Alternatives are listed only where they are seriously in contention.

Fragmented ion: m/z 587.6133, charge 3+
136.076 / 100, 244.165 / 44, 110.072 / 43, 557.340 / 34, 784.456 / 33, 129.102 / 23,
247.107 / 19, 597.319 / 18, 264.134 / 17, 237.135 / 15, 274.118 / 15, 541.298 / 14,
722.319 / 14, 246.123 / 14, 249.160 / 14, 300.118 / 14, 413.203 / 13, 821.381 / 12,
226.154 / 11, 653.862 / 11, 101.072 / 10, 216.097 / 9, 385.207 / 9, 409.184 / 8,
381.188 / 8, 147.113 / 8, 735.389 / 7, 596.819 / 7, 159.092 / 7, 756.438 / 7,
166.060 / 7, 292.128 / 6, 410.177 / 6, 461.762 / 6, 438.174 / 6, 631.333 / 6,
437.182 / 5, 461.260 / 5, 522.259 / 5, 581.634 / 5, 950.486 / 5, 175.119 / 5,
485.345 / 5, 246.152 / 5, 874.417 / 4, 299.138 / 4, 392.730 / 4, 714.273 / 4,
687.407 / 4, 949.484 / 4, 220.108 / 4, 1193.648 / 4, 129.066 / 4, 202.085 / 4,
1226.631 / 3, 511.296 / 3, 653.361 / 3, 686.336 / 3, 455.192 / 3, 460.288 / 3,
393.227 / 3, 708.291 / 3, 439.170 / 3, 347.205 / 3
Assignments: y1 175.12, y3 347.21, y4 460.29, y5 557.34, y7 756.44, b2 216.10, b6 714.27, y14-H2O 2+ 821.38, immonium Q 101.07, immonium Y 136.08
Matches:
1. TNYYDGYQAQPLATR, firm
Mods: none
Elemental formula: C78H113N21O26
Calculated monoisotopic mass: 1759.8166 Da
Error: +0.9 ppm
Matched intensity: 26%
Bonds covered: 7 of 14
From protein: Claudin-2 (Cldn2, O88552)
Protein's organism: Mus musculus
Neutral mass: 1759.818 Da

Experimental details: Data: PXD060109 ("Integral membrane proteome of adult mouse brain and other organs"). Organism: Mus musculus. Sample details: genotype: wild type; material: kidney; extract: integral membrane fraction (carbonate-extracted); time: adult. Proteins were subjected to digestion with trypsin.